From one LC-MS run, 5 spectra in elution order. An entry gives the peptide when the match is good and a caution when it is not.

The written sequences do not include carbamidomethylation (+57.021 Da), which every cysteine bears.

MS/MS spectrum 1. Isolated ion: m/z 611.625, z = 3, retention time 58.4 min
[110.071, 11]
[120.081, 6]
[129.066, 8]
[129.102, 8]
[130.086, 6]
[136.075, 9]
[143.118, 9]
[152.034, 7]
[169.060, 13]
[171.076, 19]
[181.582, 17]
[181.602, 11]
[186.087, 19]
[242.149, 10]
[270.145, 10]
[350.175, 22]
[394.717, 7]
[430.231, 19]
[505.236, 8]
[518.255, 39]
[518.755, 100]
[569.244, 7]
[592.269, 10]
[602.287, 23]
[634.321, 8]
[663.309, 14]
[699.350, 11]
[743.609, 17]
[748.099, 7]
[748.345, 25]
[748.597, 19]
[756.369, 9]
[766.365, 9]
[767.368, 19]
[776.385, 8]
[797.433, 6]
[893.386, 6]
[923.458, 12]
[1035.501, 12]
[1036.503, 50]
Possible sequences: {"GP[+15.9949]P[+15.9949]GPMGPP[+15.9949]GLAGPPGESGR": "very low, 20%", "GPP[+15.9949]GPM[+15.9949]GPP[+15.9949]GLAGPPGESGR": "very low, 5%"}
Assigned peaks for the first candidate: y6 602.29; y7^2 350.18; b2 171.08; y10-17 923.46; y7 699.35; internal GLA 242.15; y17-18^2 766.37; y8 756.37; y5 505.24; b6 569.24; b10 893.39

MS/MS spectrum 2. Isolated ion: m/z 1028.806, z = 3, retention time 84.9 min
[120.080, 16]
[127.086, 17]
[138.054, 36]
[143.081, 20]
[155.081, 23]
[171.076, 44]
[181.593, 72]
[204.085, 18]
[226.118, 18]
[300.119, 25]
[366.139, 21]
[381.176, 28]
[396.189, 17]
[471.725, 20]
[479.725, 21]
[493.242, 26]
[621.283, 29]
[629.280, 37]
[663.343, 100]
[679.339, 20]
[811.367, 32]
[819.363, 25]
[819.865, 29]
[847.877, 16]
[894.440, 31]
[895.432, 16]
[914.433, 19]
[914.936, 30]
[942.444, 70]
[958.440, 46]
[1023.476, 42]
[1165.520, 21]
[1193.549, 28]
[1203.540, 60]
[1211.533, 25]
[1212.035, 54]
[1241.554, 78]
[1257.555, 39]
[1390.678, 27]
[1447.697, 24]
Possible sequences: {"GLP[+15.9949]GPPGAP[+15.9949]GPQGFQGPPGEP[+15.9949]GEP[+15.9949]GASGPM[+15.9949]GPR": "very low, 35%"}
Assigned peaks: b8 663.34; y25^2 13C 1212.04; y10 958.44; y13 1257.56; y13^2 629.28; y10-64 894.44; y17^2 13C 819.87; y13-64 1193.55; internal PPGE 381.18; b15 1390.68; internal P[+15.9949]GPPGA 493.24; y25^2 1211.53; y17^2 819.36; internal GEP[+15.9949] 300.12; b16 1447.70; y10^2 479.73; internal PGA 226.12; internal P[+15.9949]GPQ 396.19; y18^2 847.88; immonium F 120.08

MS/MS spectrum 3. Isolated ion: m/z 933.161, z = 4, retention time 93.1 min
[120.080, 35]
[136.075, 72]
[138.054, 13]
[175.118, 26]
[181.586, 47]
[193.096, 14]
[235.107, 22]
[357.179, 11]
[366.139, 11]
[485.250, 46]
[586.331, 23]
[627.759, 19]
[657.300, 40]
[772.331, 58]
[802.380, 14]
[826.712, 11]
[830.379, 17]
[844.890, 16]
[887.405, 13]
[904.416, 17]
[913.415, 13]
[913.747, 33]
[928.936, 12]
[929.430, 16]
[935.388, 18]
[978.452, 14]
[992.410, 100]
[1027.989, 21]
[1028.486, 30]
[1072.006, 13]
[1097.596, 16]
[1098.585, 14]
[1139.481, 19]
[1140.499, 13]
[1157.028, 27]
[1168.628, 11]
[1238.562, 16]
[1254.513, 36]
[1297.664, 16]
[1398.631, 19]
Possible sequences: {"GPQGHQGPAGPP[+15.9949]GP[+15.9949]P[+15.9949]GPPGP[+15.9949]PGVSGGGYDFGYDGDFYR": "very low, 5%", "GPQGHQGPAGPP[+15.9949]GP[+15.9949]PGPP[+15.9949]GP[+15.9949]PGVSGGGYDFGYDGDFYR": "very low, 5%", "GPQGHQGPAGP[+15.9949]P[+15.9949]GPP[+15.9949]GPPGP[+15.9949]PGVSGGGYDFGYDGDFYR": "very low, 5%", "GPQGHQGPAGP[+15.9949]P[+15.9949]GPPGPP[+15.9949]GP[+15.9949]PGVSGGGYDFGYDGDFYR": "very low, 5%"}
Assigned peaks for the first candidate: y8 992.41; immonium Y 136.08; y6 772.33; y3 485.25; y5 657.30; y10 1254.51; immonium F 120.08; b23^2 13C 1028.49; b27^2 1157.03; y1 175.12; b23^2 1027.99; y9 1139.48; y10^2 627.76; y7 935.39; b9 830.38; b19^2 844.89; b28^2 1238.56; b22^2 978.45; b10 887.41

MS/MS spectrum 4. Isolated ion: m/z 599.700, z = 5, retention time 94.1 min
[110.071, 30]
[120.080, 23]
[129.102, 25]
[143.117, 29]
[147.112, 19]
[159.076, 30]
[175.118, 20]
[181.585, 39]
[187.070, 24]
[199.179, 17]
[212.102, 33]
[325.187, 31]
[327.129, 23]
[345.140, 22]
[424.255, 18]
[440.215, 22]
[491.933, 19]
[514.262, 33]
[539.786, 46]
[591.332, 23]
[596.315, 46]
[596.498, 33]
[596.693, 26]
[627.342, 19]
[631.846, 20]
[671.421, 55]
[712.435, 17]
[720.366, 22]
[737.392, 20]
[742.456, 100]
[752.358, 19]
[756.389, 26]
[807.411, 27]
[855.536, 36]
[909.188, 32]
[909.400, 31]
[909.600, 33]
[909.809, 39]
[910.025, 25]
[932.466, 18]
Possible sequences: {"VADALTNAVAHVDD[-18.0106]M[+15.9949]PNALSALSDLHAHK": "very low, 15%", "VADALTNAVAHVD[-18.0106]DM[+15.9949]PNALSALSDLHAHK": "very low, 15%"}
Assigned peaks for the first candidate: y10^2 539.79; immonium H 110.07; a2 143.12; y7 807.41; b8 756.39; y1-18 129.10; y12^2 631.85; y14^2 737.39; y1 147.11; y14^3 491.93

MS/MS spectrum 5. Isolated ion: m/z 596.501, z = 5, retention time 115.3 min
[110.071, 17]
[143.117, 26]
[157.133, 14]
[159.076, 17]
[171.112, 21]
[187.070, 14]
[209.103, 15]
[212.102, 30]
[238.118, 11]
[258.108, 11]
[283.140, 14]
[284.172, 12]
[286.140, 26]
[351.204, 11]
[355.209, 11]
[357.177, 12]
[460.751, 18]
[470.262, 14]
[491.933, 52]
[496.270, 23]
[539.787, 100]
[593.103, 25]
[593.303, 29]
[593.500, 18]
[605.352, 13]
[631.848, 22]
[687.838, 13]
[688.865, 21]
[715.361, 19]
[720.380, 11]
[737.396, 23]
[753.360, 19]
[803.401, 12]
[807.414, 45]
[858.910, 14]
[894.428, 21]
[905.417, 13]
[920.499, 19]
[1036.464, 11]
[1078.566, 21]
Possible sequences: {"VADALTNAVAHVD[-18.0106]DMPNALSALSDLHAHK": "very low, 35%", "VADALTNAVAHVDD[-18.0106]MPNALSALSDLHAHK": "very low, 35%", "VADALT[-18.0106]NAVAHVDDMPNALSALSDLHAHK": "very low, 15%"}
Protein: Hemoglobin subunit alpha (HBA1, P69905); Organism: Homo sapiens
Assigned peaks for the first candidate: y10^2 539.79; y14^3 491.93; y7 807.41; internal PN 212.10; precursor-17^5 13C 593.30; b3 286.14; a2 143.12; precursor-17^5 593.10; y9^2 496.27; y14^2 737.40; y12^2 631.85; b18^2 894.43; b2 171.11; y13^2 688.87; y10 1078.57; b15^2 753.36; y8 920.50; precursor-17^5 13C2 593.50; y8^2 460.75; immonium H 110.07; internal SA 159.08; internal AH 209.10; internal PNA 283.14; b17^2 858.91; b5 470.26; internal AD 187.07; b14^2 687.84; y5 605.35; y2 284.17; b4 357.18; y23^3 803.40; y3 355.21; internal ADA 258.11; y6 720.38

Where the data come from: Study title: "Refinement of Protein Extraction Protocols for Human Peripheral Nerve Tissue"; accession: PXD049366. Organism of origin: Homo sapiens. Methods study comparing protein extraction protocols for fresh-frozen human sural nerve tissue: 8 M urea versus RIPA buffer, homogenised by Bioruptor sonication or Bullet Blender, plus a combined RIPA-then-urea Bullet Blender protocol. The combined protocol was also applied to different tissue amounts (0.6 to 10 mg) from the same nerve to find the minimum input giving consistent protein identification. The sample: material: sural nerve tissue, fresh frozen; extract: RIPA buffer then 8 M urea, Bullet Blender; dose: 4700 µg tissue. Digested with trypsin. Precursors were fragmented using HCD; instrument: Orbitrap Eclipse.